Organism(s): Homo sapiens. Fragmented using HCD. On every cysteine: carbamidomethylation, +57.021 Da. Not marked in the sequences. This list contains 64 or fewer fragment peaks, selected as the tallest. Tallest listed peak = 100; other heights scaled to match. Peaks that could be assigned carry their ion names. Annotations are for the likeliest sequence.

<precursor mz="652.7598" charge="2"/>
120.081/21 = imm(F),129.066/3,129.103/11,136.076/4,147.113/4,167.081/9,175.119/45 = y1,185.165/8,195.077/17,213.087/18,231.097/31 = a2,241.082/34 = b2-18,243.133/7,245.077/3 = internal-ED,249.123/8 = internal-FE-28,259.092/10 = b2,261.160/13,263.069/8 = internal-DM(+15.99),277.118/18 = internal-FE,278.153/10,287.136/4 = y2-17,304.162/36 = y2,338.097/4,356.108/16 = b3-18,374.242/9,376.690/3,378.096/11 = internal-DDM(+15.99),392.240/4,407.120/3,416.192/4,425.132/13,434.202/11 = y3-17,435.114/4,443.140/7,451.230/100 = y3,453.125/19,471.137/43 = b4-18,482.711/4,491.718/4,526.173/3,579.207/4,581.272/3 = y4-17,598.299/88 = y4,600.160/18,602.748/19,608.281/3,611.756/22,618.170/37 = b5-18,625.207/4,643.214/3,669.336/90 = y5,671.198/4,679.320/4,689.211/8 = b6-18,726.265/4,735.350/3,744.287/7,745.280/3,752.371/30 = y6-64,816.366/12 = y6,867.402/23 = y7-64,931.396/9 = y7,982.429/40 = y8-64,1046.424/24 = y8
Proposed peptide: EEDDM(+15.99)AFFER 99%
Modified residues: oxidation on M5
Formula: C55H77N13O22S
Calculated mass: 1303.5027 Da
Mass error: +1.8 ppm
Explained intensity: 73%
Species: Homo sapiens
Neutral mass: 1303.505 Da
Stretches of unproven order: none